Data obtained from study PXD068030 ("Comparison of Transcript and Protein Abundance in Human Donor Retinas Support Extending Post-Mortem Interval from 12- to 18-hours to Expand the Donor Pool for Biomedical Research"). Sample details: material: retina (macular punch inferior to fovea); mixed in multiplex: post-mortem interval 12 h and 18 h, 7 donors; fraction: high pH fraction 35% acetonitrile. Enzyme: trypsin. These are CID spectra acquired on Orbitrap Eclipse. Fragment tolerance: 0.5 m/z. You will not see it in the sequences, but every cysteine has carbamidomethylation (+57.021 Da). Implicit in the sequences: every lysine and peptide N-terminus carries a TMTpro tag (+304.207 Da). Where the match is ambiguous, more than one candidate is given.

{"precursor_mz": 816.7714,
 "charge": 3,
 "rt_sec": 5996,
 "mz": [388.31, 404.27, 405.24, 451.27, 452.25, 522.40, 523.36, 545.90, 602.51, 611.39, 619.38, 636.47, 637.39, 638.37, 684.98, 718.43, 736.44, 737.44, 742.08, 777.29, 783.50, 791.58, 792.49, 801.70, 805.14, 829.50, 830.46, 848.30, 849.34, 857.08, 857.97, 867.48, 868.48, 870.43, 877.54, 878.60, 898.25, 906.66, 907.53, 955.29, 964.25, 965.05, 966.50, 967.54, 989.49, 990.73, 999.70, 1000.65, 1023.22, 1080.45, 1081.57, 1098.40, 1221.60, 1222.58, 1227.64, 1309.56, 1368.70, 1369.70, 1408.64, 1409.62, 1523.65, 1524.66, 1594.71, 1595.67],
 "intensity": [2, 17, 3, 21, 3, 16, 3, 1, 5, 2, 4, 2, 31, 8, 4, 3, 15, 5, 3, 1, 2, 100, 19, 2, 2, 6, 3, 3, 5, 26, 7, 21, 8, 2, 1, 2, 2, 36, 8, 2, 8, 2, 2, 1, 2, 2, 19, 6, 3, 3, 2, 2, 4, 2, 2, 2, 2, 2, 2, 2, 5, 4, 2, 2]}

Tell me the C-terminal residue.
Lysine, written K.

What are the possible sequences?
VPQSICTMFNVMVDAK
Estimated confidence: very strong

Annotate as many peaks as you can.
ion	m/z
y1	451.27
y2	522.40
y3	637.39
y4	736.44
y5	867.48
y6	966.50
y7	1080.45
y8	1227.64
y15²⁺	1023.22
b1	404.27
b5	829.50
b6	989.49
b8	1221.60
b9	1368.70
b9²⁺	684.98
b10²⁺	742.08
b11²⁺	791.58
b12²⁺	857.08
b13²⁺	906.66
b15²⁺	999.70
y3-H2O	619.38
y4-H2O	718.43
b1 isotope	405.24
y1 isotope	452.25
y2 isotope	523.36
y3 isotope	638.37
y4 isotope	737.44
b5 isotope	830.46
y5 isotope	868.48
y6 isotope	967.54
y7 isotope	1081.57
b8 isotope	1222.58
b9 isotope	1369.70

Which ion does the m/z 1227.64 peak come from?
m/z 1227.64 is due to y8, that is, the last 8 residues (FNVMVDAK), charge 1+.